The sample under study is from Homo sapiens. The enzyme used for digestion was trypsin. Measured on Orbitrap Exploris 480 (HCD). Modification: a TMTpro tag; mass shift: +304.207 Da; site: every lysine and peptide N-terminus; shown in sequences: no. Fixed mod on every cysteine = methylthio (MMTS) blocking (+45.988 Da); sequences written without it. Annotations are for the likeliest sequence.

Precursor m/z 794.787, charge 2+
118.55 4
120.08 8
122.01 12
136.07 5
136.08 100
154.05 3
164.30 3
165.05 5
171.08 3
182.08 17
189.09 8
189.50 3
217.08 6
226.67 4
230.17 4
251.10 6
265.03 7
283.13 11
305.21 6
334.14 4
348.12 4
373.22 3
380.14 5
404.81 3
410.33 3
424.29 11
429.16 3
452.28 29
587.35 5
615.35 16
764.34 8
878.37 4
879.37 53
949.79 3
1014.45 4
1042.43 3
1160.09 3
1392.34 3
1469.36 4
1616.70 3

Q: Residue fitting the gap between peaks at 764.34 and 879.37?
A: The residue matching the gap of 115.03 is aspartate (D), residue mass 115.03.

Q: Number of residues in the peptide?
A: It has 9 residues.

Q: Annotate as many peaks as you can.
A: 182.08 y1; 283.13 y2; 452.28 b1; 615.35 b2; 764.34 b3; 879.37 b4; 1042.43 b5; 380.14 y3-H2O; 424.29 a1; 587.35 a2; 189.09 DT-CO internal; 217.08 DT internal; 265.03 CD internal; 120.08 immonium F; 136.08 immonium Y; 305.21 intact tag

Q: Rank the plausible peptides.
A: FYCDYCDTY
Confidence: 99%
Close rivals: none in contention

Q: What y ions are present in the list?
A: y1 and y2.